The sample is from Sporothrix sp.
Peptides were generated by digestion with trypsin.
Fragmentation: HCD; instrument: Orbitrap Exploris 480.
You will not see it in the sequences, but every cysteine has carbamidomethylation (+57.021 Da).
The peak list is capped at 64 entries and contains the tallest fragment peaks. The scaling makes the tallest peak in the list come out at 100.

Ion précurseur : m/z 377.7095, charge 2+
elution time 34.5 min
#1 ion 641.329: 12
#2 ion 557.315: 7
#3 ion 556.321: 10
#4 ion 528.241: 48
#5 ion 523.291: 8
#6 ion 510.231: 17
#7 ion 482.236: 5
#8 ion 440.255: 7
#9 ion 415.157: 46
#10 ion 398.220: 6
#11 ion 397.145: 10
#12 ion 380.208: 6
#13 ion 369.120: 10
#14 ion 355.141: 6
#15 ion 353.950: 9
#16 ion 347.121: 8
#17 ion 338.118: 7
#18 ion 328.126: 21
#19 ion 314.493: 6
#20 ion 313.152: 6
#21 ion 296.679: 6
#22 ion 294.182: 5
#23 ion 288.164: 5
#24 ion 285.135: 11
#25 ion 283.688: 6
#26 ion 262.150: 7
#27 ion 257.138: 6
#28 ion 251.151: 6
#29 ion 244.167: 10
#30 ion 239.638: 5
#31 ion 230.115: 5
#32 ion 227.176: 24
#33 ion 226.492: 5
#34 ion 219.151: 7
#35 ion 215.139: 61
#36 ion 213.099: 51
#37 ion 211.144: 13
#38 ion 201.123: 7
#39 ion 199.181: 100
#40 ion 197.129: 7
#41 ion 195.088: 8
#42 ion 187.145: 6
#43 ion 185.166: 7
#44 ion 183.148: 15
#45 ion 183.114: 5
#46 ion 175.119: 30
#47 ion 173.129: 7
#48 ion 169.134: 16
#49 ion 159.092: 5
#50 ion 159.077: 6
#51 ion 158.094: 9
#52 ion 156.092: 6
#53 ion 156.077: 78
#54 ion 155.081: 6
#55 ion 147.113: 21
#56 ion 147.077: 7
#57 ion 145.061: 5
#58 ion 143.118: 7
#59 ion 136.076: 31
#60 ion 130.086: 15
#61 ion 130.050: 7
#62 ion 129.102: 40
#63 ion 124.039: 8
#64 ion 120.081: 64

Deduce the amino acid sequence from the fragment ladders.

The precursor at m/z 377.7095 with charge 2+ has a neutral mass of 753.404 Da.

With water plus a proton (19.018) as the starting point, the y ladder from the C-terminus reads:
y1 156.077: +137.059 = H
y2 213.099: +57.022 = G
y3 328.126: +115.027 = D
y4 415.157: +87.031 = S
y5 528.241: +113.084 = L/I
y6 641.329: +113.088 = L/I
Going from the last y ion to the whole peptide (MH+): 113.08 = L/I

Peptide matched to the spectrum: LLLSDGH, computed mass 753.402 Da. The steps do not tell L from I, so the letters chosen there are not shown by the ladders.

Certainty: 0.99
Fragment matches:
y1 +H: 156.077
y2 +G: 213.099
y3 +D: 328.126
y4 +S: 415.157
y5 +L: 528.241
y6 +L: 641.329
b2 +LL: 227.176
y2-H2O: 195.088
y4-H2O: 397.145
y5-H2O: 510.231
a2: 199.181
internal LS-CO: 173.129
internal LS-H2O: 183.114
internal LS: 201.123